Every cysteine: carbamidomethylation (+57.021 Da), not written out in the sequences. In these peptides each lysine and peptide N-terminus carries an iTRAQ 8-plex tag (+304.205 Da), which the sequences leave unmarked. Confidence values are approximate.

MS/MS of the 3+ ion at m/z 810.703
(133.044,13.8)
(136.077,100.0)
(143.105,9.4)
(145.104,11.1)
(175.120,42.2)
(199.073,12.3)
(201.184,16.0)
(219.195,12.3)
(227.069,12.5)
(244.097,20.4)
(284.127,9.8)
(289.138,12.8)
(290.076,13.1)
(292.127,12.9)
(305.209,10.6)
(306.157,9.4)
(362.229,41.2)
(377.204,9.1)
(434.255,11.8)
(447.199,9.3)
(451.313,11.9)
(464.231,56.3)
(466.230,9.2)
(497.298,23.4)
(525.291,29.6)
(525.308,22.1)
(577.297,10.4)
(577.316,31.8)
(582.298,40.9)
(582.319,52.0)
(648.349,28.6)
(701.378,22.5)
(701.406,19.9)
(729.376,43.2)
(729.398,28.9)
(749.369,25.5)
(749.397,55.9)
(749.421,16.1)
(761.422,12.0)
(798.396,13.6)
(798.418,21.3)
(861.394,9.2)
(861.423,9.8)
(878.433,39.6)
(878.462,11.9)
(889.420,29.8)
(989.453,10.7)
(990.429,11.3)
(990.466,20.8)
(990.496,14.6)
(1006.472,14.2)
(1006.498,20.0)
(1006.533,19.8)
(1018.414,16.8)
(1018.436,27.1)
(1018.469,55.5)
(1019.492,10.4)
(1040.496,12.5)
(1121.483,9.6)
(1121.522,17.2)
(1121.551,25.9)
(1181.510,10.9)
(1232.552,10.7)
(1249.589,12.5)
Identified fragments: 175.120 (y1); 306.157 (y2); 464.231 (y4); 577.316 (y5); 648.349 (y6); 749.397 (y7); 878.433 (y8); 1006.498 (y9); 1121.522 (y10); 1249.589 (y11); 362.229 (b1); 525.291 (b2); 582.319 (b3); 729.398 (b4); 889.420 (b5); 1018.469 (b6); 1181.510 (b7); 289.138 (y2-NH3); 447.199 (y4-NH3); 861.423 (y8-NH3); 989.453 (y9-NH3); 1232.552 (y11-NH3); 497.298 (a2); 990.466 (a6); 292.127 (int(YQ)); 133.044 (imm(C(cam))); 136.077 (imm(Y))
Best candidate: GYGFCEYQDQETALSAMR
Posterior probability: 99%
Modifications: only the fixed ones
Chemical formula: C97[13C]7H156N27[15N]O35S2
Theoretical neutral mass: 2429.0935 Da
Bond coverage: 16 of 17
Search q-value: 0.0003

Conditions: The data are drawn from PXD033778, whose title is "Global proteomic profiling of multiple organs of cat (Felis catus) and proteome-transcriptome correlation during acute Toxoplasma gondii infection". The sample was taken from Felis catus. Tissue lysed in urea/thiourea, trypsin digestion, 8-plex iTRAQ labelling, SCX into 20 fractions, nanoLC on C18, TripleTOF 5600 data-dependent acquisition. Experimental condition: time: 7 days post-infection. The protease here was trypsin. What were the spectra measured on? TripleTOF 5600.